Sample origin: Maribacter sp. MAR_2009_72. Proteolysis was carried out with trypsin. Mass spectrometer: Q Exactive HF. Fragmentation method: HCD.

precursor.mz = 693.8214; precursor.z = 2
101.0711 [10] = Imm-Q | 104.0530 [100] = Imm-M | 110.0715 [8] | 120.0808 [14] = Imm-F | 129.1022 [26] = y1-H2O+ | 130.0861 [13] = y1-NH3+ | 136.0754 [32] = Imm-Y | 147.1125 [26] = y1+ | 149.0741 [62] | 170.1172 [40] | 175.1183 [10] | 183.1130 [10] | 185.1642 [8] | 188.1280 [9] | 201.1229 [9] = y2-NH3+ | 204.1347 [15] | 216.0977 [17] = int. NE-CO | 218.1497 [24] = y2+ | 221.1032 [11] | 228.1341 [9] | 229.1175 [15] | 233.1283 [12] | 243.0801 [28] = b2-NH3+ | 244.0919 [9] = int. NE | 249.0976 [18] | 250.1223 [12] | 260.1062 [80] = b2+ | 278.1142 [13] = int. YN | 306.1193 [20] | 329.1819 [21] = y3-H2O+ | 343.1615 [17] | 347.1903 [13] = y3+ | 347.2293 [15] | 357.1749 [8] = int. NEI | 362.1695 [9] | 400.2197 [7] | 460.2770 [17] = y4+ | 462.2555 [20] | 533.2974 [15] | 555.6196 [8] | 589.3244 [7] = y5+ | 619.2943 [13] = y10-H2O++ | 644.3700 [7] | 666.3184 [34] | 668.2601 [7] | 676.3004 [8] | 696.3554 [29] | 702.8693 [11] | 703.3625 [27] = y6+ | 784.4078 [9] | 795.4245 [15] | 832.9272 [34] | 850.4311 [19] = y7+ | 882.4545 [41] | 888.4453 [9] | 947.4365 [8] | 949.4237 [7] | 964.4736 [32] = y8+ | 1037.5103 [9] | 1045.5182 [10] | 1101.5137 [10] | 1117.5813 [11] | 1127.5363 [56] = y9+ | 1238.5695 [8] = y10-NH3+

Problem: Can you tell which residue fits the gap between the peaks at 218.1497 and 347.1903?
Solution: Gap 129.0406: glutamate (E), residue mass 129.0426.

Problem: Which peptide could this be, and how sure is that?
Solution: MQYNFNEIEAK
P(correct): 0.99
Other possibilities: -